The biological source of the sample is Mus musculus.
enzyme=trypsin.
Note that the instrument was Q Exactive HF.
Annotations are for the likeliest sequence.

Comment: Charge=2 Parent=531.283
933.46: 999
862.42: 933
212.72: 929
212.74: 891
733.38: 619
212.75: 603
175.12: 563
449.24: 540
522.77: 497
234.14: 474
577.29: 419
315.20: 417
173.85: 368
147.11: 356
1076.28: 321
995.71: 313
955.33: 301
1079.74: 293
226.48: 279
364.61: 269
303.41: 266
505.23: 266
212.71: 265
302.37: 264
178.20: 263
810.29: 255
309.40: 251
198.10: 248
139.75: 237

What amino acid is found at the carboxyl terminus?
Residue: lysine (K).

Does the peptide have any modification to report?
No, none to report.

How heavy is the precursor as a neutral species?
Mass (neutral) 1060.551 Da, computed as (m/z − 1.00728) × 2.

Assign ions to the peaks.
{"y1 +K": 147.11, "y2 +S": 234.14, "y4 +SQ": 449.24, "y5 +Q": 577.29, "y7 +GV": 733.38, "y8 +E": 862.42, "y9 +A": 933.46, "precursor-NH3^2": 522.77}

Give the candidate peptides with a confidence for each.
KAEGVQSQSK - 0.99